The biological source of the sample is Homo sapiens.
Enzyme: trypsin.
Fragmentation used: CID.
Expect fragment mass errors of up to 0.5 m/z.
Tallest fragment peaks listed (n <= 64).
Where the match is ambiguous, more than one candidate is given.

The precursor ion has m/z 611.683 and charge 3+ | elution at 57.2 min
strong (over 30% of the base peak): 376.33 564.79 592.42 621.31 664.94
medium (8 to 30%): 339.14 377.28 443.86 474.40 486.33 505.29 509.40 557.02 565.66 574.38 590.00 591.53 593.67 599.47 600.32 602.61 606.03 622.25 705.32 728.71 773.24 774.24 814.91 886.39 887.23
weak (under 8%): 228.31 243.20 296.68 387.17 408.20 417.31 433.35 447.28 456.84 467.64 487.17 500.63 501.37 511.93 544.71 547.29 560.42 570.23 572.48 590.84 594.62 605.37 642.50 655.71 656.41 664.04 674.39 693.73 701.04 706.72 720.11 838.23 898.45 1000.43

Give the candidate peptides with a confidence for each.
{"(+229.16)-DTIDVLNQISEK(+229.16)": 0.99}

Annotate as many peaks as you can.
mz,ion
592.42,y3
564.79,b8++
621.31,b9++
376.33,y1
664.94,b10++
443.86,b6++
773.24,b5
886.39,b6
505.29,y2
705.32,y4
474.40,y6++
574.38,y3-H2O
377.28,y1 13C
1000.43,b7
674.39,b4

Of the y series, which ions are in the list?
y1, y2, y3, y4 and y6.

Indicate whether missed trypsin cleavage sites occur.
The peptide contains none.

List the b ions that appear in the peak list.
b4, b5, b6, b7, b8, b9 and b10.